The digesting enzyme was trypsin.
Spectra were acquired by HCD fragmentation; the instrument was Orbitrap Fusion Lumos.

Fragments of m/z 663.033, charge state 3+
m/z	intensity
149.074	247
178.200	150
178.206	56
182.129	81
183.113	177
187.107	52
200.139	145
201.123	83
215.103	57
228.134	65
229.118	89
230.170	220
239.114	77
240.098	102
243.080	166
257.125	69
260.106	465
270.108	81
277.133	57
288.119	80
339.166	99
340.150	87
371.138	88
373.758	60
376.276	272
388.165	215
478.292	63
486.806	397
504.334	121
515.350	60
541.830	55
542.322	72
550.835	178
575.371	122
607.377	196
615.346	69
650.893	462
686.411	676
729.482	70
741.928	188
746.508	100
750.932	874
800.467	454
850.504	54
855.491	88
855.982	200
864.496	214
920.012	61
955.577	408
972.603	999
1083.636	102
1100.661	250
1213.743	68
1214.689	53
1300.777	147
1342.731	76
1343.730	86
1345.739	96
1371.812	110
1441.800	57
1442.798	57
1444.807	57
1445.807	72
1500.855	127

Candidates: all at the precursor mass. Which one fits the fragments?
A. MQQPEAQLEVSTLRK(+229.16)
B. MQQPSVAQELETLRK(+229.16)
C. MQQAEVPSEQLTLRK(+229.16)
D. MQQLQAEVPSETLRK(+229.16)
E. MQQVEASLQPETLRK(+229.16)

Best fit: E
Matching the b and y ions to the spectrum gives 7 for A, 7 for B, 9 for C, 7 for D and 19 for E.

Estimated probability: 99%
Fragment annotation:
y6+: 972.603
y11++: 750.932
y10++: 686.411
b2+: 260.106
y9++: 650.893
y12++: 800.467
y6-NH3+: 955.577
y6++: 486.806
y1+: 376.276
y7+: 1100.661
intact tag: 230.170
b3+: 388.165
y13++: 864.496
y13-NH3++: 855.982
y8++: 607.377
y11-H2O++: 741.928
y7++: 550.835
internal-SL-H2O: 183.113
b2-NH3+: 243.080
y9+: 1300.777
internal-QV-CO: 200.139
y11+: 1500.855
y10+: 1371.812
y7-NH3+: 1083.636
y4+: 746.508
internal-VE: 229.118
b3-NH3+: 371.138
y13-H2O++: 855.491
internal-SL: 201.123
internal-EAS-H2O: 270.108
internal-EAS: 288.119
y7-NH3++: 542.322
y4-NH3+: 729.482
internal-QQ: 257.125
y8+: 1213.743
internal-QV: 228.134
y6-NH3++: 478.292
y14-NH3++: 920.012
y4++: 373.758
y2-NH3+: 515.350
y7-H2O++: 541.830